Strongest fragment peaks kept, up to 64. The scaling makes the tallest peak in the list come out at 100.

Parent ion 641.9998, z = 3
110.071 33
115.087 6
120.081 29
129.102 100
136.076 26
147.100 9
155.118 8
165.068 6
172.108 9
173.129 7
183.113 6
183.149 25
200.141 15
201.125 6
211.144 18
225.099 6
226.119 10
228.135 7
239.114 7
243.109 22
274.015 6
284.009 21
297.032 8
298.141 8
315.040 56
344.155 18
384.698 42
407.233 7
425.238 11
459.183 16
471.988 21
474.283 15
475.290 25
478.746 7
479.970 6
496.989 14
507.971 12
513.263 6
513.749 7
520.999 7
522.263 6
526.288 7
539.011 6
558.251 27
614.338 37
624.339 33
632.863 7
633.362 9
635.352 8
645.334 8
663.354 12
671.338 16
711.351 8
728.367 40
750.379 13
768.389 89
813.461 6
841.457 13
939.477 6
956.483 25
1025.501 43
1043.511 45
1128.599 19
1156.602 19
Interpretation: NLRETNLDSLPLVDTHS (99%)
Modified residues: none
Calculated monoisotopic mass: 1922.9698 Da
Error: +4.1 ppm
Matched intensity: 58%
Backbone bonds with an ion: 12 of 16
Order not fixed by the main ion series: N1-L2, R3-T5, H16-S17
Interpreted peaks: [(110.07, "Imm-H"), (173.13, "int. SL-CO"), (183.11, "int. SL-H2O"), (183.15, "int. LP-CO"), (200.14, "a2+"), (201.13, "int. SL"), (211.14, "int. LP"), (225.10, "y2-H2O+"), (228.14, "b2+"), (239.11, "int. TH"), (243.11, "y2+"), (344.16, "y3+"), (384.70, "y7++"), (425.24, "int. PLVD"), (459.18, "y4+"), (478.75, "b8++"), (513.26, "b9-H2O++"), (513.75, "b9-NH3++"), (522.26, "b9++"), (526.29, "int. PLVDT"), (558.25, "y5+"), (614.34, "b5+"), (671.34, "y6+"), (711.35, "b6-NH3+"), (728.37, "b6+"), (750.38, "y7-H2O+"), (768.39, "y7+"), (813.46, "a7+"), (841.46, "b7+"), (956.48, "b8+"), (1025.50, "b9-H2O+"), (1043.51, "b9+"), (1128.60, "a10+"), (1156.60, "b10+")]

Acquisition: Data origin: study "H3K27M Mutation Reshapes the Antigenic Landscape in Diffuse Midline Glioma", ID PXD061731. Biological source: Homo sapiens. Cell pellets lysed in CHAPS buffer; HLA-I complexes immunoprecipitated with W6/32 on magnetic protein A beads; acid elution, C18 cleanup, stepwise acetonitrile fractions pooled into three pools; nanoLC C18 90-min gradient, Orbitrap Exploris 480 DDA, HCD. The sample: strain: BT245; material: cells; genotype: H3K27M knockout (mutant H3F3A allele disrupted); health: diffuse midline glioma, H3K27-altered; treatment: untreated; medium: tumour stem medium; extract: HLA class I immunoprecipitation (W6/32). No protease was used to prepare these peptides. Acquisition details: instrument Orbitrap Exploris 480, fragmentation HCD.